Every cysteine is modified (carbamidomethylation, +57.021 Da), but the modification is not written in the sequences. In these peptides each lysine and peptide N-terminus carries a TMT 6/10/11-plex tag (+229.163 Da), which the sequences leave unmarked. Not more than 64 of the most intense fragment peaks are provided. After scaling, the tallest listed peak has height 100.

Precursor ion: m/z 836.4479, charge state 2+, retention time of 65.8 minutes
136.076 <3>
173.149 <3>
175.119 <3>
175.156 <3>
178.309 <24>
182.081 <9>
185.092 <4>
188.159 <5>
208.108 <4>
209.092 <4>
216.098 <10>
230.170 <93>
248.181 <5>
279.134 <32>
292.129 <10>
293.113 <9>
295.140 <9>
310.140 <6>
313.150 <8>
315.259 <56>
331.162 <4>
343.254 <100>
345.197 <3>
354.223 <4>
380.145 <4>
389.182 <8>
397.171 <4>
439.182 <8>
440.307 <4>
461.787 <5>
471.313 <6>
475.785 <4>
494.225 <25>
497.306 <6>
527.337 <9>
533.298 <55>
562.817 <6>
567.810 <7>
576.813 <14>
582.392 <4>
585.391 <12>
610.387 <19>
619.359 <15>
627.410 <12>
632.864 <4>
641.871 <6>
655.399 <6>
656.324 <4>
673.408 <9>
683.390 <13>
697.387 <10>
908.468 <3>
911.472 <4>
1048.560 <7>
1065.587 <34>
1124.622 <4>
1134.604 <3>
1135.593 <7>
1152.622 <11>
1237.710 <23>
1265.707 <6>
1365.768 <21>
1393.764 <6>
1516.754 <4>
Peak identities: 182.081 y1 +Y, 279.134 y2 +P, 343.254 b1 +I, 471.313 b2 +Q, 627.410 b3 +R, 475.785 b6^2+ +PPE, 1065.587 b7 +D, 533.298 b7^2+, 1152.622 b8 +S, 576.813 b8^2+, 1265.707 b9 +I, 1393.764 b10 +Q, 697.387 b10^2+, 389.182 y3-H2O, 656.324 y11-H2O^2+, 610.387 b3-NH3, 1048.560 b7-NH3, 1134.604 b8-H2O, 1135.593 b8-NH3, 567.810 b8-H2O^2+, 315.259 a1, 1124.622 a8, 1237.710 a9, 1365.768 a10, 439.182 internal-PPED, 136.076 imm. Y, 230.170 intact tag
Candidate: IQRPPEDSIQPY
Confidence: 99%
Mods: only the fixed ones
Calculated mass: 1670.8831 Da
Precursor error: -1.1 ppm
Bonds covered: 9 of 11
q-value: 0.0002
Protein match: UTP--glucose-1-phosphate uridylyltransferase (Ugp2, Q91ZJ5)
Position in protein: 78-89
Taxon: Mus musculus
Measured neutral mass: 1670.881 Da
Cleavage: one end was not made by the enzyme

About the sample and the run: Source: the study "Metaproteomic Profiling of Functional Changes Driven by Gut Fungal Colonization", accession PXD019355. The sample was sourced from Mus musculus. Experimental condition: material: jejunal tissue. The digest was prepared with trypsin. Fragmentation: HCD; instrument: Orbitrap Fusion Lumos.